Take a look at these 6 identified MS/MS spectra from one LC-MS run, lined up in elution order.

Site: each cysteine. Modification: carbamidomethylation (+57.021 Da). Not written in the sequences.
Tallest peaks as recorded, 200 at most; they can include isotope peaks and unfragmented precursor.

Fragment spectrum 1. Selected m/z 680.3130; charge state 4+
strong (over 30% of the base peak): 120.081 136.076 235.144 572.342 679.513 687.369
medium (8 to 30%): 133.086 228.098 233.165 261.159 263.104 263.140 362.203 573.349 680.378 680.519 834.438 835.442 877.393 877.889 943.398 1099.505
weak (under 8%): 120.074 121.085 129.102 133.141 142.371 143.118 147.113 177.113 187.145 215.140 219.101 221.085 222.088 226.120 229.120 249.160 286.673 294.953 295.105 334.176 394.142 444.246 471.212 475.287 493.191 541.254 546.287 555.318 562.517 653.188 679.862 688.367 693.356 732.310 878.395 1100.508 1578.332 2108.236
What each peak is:
- 120.081: immonium F
- 121.085: immonium F+i
- 129.102: y1-H2O
- 136.076: immonium Y
- 147.113: y1
- 187.145: LT-CO internal
- 215.140: LT internal
- 235.144: a2
- 261.159: y2
- 263.104: FD internal
- 263.140: b2
- 286.673: y5(2+)
- 334.176: b3
- 362.203: y3
- 394.142: MFD internal
- 475.287: y4
- 555.318: y5-NH3
- 572.342: y5
- 573.349: y5+i
- 687.369: y6
- 688.367: y6+i
- 834.438: y7
- 835.442: y7+i
- 877.393: b17(2+)
- 877.889: b17(2+)+i
- 878.395: b17(2+)+2i
Call: VYAVGGHDGNEHLGSMEMFDPLTNK 0.90
PTMs: none
Theoretical neutral mass: 2717.2214 Da
Taxon: Homo sapiens

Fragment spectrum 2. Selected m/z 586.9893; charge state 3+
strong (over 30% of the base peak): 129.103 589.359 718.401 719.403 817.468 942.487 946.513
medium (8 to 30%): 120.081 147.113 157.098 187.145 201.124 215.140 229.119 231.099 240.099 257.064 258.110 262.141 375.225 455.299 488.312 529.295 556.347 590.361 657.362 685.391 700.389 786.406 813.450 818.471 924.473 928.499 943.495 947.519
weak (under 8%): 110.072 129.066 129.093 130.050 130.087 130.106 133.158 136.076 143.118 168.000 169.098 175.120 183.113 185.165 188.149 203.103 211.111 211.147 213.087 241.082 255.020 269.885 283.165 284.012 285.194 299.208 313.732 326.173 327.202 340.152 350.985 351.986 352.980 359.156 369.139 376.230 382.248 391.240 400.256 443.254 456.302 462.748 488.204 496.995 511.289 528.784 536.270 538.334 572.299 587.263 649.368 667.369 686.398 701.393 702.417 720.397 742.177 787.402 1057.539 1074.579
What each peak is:
- 129.103: a2
- 130.087: y1-NH3
- 130.106: a2+i
- 147.113: y1
- 157.098: b2
- 187.145: LT-CO internal
- 188.149: LT-CO internal+i
- 201.124: EV-CO internal
- 203.103: TE-CO internal
- 211.111: EV-H2O internal
- 213.087: TE-H2O internal
- 215.140: LT internal
- 229.119: EV internal
- 231.099: TE internal
- 240.099: EQ-H2O internal
- 258.110: EQ internal
- 262.141: y2
- 285.194: b3
- 299.208: KGL internal
- 359.156: TEQ internal
- 375.225: y3
- 376.230: y3+i
- 400.256: KGLT internal
- 443.254: VETI internal
- 455.299: b5
- 456.302: b5+i
- 462.748: b9-H2O(2+)
- 488.204: TEQE internal
- 488.312: y4
- 528.784: y9-H2O(2+)
- 538.334: b6-H2O
- 556.347: b6
- 589.359: y5
- 590.361: y5+i
- 685.391: b7
- 686.398: b7+i
- 700.389: y6-H2O
- 701.393: y6-H2O+i
- 718.401: y6
- 719.403: y6+i
- 813.450: b8
- 817.468: y7
- 818.471: y7+i
- 928.499: y8-H2O
- 942.487: b9
- 943.495: b9+i
- 946.513: y8
- 947.519: y8+i
- 1057.539: y9-NH3
- 1074.579: y9
Call: GVKGLTEQEVETILDK 0.99
PTMs: none
Theoretical neutral mass: 1757.9411 Da
Taxon: Homo sapiens

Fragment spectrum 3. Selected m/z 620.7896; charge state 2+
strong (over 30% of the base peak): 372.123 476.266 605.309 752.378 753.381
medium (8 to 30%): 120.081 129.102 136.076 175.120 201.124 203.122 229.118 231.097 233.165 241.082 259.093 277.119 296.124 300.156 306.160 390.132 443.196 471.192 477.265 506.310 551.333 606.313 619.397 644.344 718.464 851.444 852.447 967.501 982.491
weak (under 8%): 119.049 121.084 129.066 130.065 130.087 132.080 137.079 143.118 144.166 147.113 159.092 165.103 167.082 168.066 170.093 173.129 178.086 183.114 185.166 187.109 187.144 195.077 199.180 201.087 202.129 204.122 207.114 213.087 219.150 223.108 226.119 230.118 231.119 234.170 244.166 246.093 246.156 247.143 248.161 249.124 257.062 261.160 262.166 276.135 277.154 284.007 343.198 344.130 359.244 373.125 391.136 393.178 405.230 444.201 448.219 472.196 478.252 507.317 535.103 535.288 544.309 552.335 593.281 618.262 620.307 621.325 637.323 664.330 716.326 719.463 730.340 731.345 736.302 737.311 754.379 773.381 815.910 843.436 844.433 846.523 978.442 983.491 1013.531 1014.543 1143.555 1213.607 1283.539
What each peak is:
- 120.081: immonium F
- 121.084: immonium F+i
- 175.120: y1
- 201.087: EA internal
- 203.122: MV-CO internal
- 219.150: VF-CO internal
- 231.097: a2
- 231.119: MV internal
- 241.082: b2-H2O
- 247.143: VF internal
- 249.124: FE-CO internal
- 259.093: b2
- 277.119: FE internal
- 300.156: EAV internal
- 306.160: y2
- 372.123: b3-H2O
- 373.125: b3-H2O+i
- 390.132: b3
- 391.136: b3+i
- 405.230: y3
- 471.192: b4-H2O
- 472.196: b4-H2O+i
- 476.266: y4
- 605.309: y5
- 606.313: y5+i
- 618.262: b5-H2O
- 752.378: y6
- 753.381: y6+i
- 754.379: y6+2i
- 851.444: y7
- 852.447: y7+i
- 982.491: y8
- 983.491: y8+i
Call: EEMVFEAVMR 0.99
PTMs: none
Theoretical neutral mass: 1239.5628 Da
Taxon: Homo sapiens

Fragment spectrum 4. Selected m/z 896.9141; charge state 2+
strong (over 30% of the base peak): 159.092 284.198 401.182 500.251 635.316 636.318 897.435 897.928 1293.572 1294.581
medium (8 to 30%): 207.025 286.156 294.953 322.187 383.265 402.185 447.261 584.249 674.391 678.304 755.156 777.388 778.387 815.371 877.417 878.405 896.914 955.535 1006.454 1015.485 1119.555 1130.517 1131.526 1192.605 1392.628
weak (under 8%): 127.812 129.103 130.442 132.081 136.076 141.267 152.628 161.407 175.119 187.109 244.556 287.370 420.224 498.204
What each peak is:
- 129.103: y1-H2O
- 136.076: immonium Y
- 159.092: immonium W
- 187.109: a2
- 286.156: VW internal
- 401.182: b3
- 402.185: b3+i
- 420.224: y3
- 500.251: b4
- 678.304: y5
- 815.371: y6
- 896.914: parent(2+)
- 1015.485: y8
- 1130.517: y9
- 1131.526: y9+i
- 1293.572: y10
- 1294.581: y10+i
- 1392.628: y11
Call: DVWVYDTVHEEWSK 0.99
PTMs: none
Theoretical neutral mass: 1791.8104 Da
Taxon: Homo sapiens

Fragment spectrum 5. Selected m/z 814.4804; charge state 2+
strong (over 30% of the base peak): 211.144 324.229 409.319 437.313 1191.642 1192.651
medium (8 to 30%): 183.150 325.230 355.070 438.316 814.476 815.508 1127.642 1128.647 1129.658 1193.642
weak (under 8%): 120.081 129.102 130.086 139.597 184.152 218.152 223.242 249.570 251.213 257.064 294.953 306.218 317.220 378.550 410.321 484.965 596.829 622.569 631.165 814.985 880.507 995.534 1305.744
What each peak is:
- 120.081: immonium F
- 129.102: y1-H2O
- 130.086: y1-NH3
- 183.150: a2
- 184.152: a2+i
- 211.144: b2
- 218.152: y2
- 306.218: b3-H2O
- 317.220: y3
- 324.229: b3
- 325.230: b3+i
- 409.319: a4
- 410.321: a4+i
- 437.313: b4
- 438.316: b4+i
- 814.476: parent(2+)
- 814.985: parent(2+)+i
- 880.507: y8
- 995.534: y9
- 1127.642: y11-CH4SO
- 1128.647: y11-CH4SO+i
- 1129.658: y11-CH4SO+2i
- 1191.642: y11
- 1192.651: y11+i
Call: LPLLPVDFLM(+15.99)GVVAK 0.99
PTMs: oxidation on M10
Theoretical neutral mass: 1626.9419 Da
Taxon: Homo sapiens

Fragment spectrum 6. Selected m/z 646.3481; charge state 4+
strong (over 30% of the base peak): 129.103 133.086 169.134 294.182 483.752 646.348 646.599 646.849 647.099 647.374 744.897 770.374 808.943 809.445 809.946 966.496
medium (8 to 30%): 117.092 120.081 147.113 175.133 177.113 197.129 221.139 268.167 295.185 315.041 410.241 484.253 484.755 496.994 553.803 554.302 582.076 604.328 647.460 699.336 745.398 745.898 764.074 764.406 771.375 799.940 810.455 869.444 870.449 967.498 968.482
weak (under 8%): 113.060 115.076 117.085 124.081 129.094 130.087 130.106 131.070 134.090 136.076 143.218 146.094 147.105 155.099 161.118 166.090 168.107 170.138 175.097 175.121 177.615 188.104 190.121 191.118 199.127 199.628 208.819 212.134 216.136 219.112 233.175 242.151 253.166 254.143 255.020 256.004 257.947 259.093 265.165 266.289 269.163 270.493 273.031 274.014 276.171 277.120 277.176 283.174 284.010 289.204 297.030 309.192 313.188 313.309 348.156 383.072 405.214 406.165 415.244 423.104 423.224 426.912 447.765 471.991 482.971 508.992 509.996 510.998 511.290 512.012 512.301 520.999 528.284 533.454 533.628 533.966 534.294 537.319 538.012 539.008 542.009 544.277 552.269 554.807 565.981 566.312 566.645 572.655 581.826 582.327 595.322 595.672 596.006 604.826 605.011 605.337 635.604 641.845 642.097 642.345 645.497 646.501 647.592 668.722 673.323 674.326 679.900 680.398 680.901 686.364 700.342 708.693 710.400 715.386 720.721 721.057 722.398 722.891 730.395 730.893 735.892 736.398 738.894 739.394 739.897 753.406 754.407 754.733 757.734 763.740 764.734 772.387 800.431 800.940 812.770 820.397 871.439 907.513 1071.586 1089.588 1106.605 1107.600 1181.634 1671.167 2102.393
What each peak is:
- 120.081: immonium F
- 129.103: y1-H2O
- 130.087: y1-NH3
- 130.106: y1-H2O+i
- 147.113: y1
- 169.134: PV-CO internal
- 170.138: PV-CO internal+i
- 191.118: AF-CO internal
- 197.129: PV internal
- 216.136: SK internal
- 219.112: AF internal
- 259.093: b2
- 268.167: PVA internal
- 276.171: y2-H2O
- 277.120: FE internal
- 277.176: y2-H2O+i
- 294.182: y2
- 295.185: y2+i
- 313.188: PSK internal
- 348.156: AFE internal
- 405.214: y3-H2O
- 406.165: FEE internal
- 410.241: PPSK internal
- 423.224: y3
- 447.765: b7(2+)
- 483.752: y8(2+)
- 484.253: y8(2+)+i
- 484.755: y8(2+)+2i
- 528.284: b4
- 544.277: PVAFE internal
- 552.269: y4
- 553.803: b9(2+)
- 554.302: b9(2+)+i
- 554.807: b9(2+)+2i
- 581.826: y20(4+)
- 595.322: b10-H2O(2+)
- 604.328: b10(2+)
- 604.826: b10(2+)+i
- 605.011: b16(3+)
- 641.845: parent-H2O(4+)
- 642.097: parent-NH3(4+)
- 642.345: parent-NH3(4+)+i
- 646.348: parent(4+)
- 646.599: parent(4+)+i
- 646.849: parent(4+)+2i
- 647.099: parent(4+)+3i
- 673.323: PVAFEE internal
- 674.326: PVAFEE internal+i
- 699.336: y5
- 700.342: y5+i
- 720.721: b19(3+)
- 721.057: b19(3+)+i
- 735.892: b13-H2O(2+)
- 736.398: b13-H2O(2+)+i
- 738.894: y13(2+)
- 739.394: y13(2+)+i
- 739.897: y13(2+)+2i
- 744.897: b13(2+)
- 745.398: b13(2+)+i
- 745.898: b13(2+)+2i
- 763.740: b20(3+)
- 770.374: y6
- 771.375: y6+i
- 799.940: b14-H2O(2+)
- 800.431: b14-NH3(2+)
- 808.943: b14(2+)
- 809.445: b14(2+)+i
- 809.946: b14(2+)+2i
- 869.444: y7
- 870.449: y7+i
- 966.496: y8
- 967.498: y8+i
- 1106.605: b9
- 1181.634: y10
Call: EELRPIRPDTPPSKPVAFEEFK 0.99
PTMs: none
Theoretical neutral mass: 2581.3540 Da
Taxon: Homo sapiens

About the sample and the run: Taxonomy: Homo sapiens. Protein digestion was performed with trypsin. Which fragmentation method? HCD.